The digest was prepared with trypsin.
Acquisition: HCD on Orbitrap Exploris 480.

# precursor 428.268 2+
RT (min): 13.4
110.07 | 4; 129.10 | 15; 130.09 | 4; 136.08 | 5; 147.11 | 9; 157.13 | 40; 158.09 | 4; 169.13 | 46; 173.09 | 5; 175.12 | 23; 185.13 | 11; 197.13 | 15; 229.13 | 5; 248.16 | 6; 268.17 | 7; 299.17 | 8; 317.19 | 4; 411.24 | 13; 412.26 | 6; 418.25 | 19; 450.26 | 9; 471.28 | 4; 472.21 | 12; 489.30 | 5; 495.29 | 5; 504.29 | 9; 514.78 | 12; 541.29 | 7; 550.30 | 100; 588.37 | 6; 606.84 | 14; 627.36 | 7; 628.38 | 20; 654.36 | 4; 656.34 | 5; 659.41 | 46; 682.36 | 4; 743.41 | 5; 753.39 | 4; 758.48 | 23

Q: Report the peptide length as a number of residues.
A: Length: 8 residues.

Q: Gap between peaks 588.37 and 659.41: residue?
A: The two peaks differ by 71.04; this matches alanine (A), residue mass 71.04.

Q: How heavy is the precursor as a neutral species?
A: The calculation (m/z − 1.00728) × 2 returns 854.521 Da.

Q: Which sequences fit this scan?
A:
1. PVAVQLTK (0.90)

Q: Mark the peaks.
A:
m/z 147.11: y1
m/z 248.16: y2
m/z 489.30: y4
m/z 588.37: y5
m/z 659.41: y6
m/z 758.48: y7
m/z 197.13: b2
m/z 268.17: b3
m/z 495.29: b5
m/z 129.10: y1-H2O
m/z 130.09: y1-NH3
m/z 169.13: a2
m/z 299.17: int AVQ
m/z 412.26: int AVQL

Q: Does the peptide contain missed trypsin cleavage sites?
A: The peptide contains none.

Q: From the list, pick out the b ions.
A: b2, b3 and b5.

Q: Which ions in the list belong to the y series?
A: y1, y2, y4, y5, y6 and y7.

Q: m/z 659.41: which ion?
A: That peak, m/z 659.41, is y6: the last 6 residues (AVQLTK), charge 1+.